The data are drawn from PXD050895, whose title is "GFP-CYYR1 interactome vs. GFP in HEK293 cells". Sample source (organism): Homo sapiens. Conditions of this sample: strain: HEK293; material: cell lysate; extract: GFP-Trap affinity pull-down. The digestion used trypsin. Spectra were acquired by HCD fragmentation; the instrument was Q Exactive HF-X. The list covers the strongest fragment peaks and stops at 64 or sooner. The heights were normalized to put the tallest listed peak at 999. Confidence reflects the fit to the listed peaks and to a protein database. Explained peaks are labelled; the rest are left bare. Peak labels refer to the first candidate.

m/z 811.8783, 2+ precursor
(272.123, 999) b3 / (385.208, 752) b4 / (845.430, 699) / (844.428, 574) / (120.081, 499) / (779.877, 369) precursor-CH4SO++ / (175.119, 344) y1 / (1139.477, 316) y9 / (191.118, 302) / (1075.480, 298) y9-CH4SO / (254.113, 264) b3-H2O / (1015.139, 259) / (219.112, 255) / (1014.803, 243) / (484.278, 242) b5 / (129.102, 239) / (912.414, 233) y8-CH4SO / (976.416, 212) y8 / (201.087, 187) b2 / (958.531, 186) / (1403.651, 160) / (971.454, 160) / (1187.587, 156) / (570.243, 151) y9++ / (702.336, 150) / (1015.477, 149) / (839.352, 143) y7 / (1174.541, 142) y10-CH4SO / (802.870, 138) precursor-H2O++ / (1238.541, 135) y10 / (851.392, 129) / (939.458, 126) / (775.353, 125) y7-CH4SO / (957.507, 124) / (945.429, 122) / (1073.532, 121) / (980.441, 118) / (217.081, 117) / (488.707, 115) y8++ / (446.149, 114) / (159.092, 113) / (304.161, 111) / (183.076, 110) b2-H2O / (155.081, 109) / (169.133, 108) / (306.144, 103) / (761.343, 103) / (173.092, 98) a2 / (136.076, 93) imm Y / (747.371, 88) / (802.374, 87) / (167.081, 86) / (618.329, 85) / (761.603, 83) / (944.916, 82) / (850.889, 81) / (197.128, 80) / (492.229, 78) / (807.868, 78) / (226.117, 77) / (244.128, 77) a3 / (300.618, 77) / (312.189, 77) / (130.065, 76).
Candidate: [Acetyl]-GTALVYHEDM[Oxidation]TATR (0.99)
Elemental formula: C68H107N19O25S
Theoretical neutral mass: 1621.7406 Da
Precursor mass error: +0.9 ppm
Matched intensity: 45%
Cleavages seen: 7 of 13
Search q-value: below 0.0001
Organism: Homo sapiens
Precursor neutral mass: 1621.742 Da
Residues the ladder does not order: G1-T2, E8-T13